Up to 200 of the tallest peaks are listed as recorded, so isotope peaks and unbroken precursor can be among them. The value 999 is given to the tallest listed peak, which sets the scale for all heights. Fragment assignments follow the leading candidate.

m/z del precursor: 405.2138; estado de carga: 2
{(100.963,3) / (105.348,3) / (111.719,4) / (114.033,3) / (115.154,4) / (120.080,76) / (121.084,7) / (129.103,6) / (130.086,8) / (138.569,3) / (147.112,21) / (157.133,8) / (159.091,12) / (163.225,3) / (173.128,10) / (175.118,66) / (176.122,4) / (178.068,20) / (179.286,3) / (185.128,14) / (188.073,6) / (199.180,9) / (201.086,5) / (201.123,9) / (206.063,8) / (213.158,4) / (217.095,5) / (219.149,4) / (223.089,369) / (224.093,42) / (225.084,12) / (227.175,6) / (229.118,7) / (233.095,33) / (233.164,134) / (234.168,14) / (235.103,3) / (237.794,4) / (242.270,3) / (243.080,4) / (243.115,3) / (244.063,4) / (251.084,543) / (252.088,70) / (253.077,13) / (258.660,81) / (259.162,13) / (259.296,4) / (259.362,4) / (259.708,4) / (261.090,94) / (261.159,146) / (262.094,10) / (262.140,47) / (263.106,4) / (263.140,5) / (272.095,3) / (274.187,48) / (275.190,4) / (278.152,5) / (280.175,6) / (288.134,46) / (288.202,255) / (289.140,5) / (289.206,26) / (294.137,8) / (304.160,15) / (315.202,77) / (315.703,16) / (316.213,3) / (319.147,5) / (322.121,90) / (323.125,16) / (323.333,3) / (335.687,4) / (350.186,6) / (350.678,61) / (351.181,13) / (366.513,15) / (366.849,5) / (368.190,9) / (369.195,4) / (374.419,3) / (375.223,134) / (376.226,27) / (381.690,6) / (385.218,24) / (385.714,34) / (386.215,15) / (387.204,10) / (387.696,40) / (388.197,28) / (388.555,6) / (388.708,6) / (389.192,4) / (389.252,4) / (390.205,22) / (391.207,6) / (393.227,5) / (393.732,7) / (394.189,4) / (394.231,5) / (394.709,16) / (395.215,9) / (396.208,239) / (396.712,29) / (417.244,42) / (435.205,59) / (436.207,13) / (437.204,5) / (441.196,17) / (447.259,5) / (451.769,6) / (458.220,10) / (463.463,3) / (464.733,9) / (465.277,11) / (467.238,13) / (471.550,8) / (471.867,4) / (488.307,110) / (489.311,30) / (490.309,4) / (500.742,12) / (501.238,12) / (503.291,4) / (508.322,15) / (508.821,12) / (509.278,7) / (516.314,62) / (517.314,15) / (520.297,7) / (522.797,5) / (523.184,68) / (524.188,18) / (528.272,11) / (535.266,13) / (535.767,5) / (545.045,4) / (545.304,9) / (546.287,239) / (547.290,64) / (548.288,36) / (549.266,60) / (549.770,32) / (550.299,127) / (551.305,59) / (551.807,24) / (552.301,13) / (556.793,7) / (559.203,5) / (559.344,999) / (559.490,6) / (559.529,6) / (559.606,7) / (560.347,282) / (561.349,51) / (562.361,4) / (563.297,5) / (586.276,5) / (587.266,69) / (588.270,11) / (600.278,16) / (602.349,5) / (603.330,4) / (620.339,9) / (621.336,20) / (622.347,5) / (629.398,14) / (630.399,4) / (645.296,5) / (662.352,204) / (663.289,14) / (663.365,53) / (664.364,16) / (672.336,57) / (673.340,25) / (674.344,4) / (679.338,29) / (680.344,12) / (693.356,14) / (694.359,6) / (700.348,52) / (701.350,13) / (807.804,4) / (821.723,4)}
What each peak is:
120.080 → imm F
121.084 → imm F isotope
129.103 → y1-H2O
130.086 → y1-NH3
147.112 → y1
157.133 → int. AL-CO
185.128 → int. AL
199.180 → int. LL-CO
201.123 → int. LD-CO
223.089 → a2
224.093 → a2 isotope
227.175 → int. LL
229.118 → int. LD
251.084 → b2
252.088 → b2 isotope
262.140 → y2
280.175 → y5(2+)
322.121 → b3
323.125 → b3 isotope
375.223 → y3
376.226 → y3 isotope
396.208 → parent-H2O(2+)
396.712 → parent-H2O(2+) isotope
435.205 → b4
436.207 → b4 isotope
488.307 → y4
489.311 → y4 isotope
559.344 → y5
662.352 → y6
ID: FCALLDK
P(correct): 99%
Next best: none
Elemental formula: C37H60N8O10S
Theoretical neutral mass: 808.4153 Da
Error: -2.8 ppm
Observed mass: 808.413 Da

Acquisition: Enzyme: trypsin. Mass spectrometer LTQ Orbitrap Velos, fragmentation CID.